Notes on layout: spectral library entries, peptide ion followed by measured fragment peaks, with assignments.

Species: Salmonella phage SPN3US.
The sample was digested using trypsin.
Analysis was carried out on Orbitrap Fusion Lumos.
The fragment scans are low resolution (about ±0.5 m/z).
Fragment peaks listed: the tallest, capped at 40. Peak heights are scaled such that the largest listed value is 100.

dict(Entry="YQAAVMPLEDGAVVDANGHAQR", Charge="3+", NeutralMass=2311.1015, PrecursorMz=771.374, mass=[136.1, 143.2, 175.2, 181.1, 183.2, 211.2, 242.2, 271.2, 275.1, 292.2, 293.2, 326.2, 340.3, 342.3, 353.2, 363.2, 364.2, 374.3, 397.4, 425.4, 434.3, 455.3, 533.4, 568.4, 583.3, 682.4, 753.4, 754.5, 824.9, 825.5, 868.4, 869.4, 890.4, 891.0, 912.5, 967.5, 968.5, 1049.7, 1066.5, 1067.6], intensity=[100, 13, 18, 57, 25, 23, 46, 13, 20, 87, 18, 13, 33, 13, 14, 53, 14, 15, 18, 28, 30, 34, 14, 17, 17, 24, 46, 25, 31, 59, 40, 23, 15, 24, 17, 48, 30, 14, 23, 16], assignment=["Y immonium", "", "y1", "", "", "", "", "", "b2-NH3", "b2", "", "", "", "", "", "b3", "b3 iso1", "y3", "", "", "b4", "", "b5", "y5", "", "y6", "y7", "y7 iso1", "y16(2+)", "", "y8", "y8 iso1", "y17(2+)", "", "", "y9", "y9 iso1", "", "y10", "y10 iso1"])
Conf.: 99%